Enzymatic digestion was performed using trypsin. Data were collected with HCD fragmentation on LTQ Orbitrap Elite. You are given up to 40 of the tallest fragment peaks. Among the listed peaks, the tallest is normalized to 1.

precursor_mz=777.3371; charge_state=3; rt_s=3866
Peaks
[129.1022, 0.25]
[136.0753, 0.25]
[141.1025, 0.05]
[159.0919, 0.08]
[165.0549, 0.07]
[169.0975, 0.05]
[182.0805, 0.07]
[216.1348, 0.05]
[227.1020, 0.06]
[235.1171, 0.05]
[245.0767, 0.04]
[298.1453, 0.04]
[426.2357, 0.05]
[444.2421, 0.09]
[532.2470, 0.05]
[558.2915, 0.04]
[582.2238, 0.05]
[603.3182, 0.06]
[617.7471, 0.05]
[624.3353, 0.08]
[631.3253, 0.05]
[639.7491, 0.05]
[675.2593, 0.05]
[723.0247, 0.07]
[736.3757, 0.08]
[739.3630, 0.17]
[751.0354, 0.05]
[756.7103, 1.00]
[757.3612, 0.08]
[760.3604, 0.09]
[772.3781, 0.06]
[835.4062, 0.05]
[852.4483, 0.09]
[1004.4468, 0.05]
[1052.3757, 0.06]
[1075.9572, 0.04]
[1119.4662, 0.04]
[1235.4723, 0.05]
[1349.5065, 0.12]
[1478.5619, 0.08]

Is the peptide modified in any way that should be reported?
Modifications to report: none.

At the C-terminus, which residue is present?
The residue is tyrosine (Y).

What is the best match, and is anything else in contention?
APEPHVEEDDDDELDSKLNY
Confidence: confident, 99%

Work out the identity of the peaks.
imm(Y) 136.0753, y6 739.3630, b12 1349.5065, b7 760.3604, y7 852.4483, y5 624.3353, b13 1478.5619, y1 182.0805, b12²⁺ 675.2593, a2 141.1025, b5 532.2470, b6 631.3253, b2 169.0975, b11²⁺ 617.7471, y7-NH3 835.4062, b9 1004.4468, b10 1119.4662, b3 298.1453

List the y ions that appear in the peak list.
y1, y5, y6 and y7.

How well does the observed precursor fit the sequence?
Calculated m/z 777.3363 implies an error of +1.1 ppm.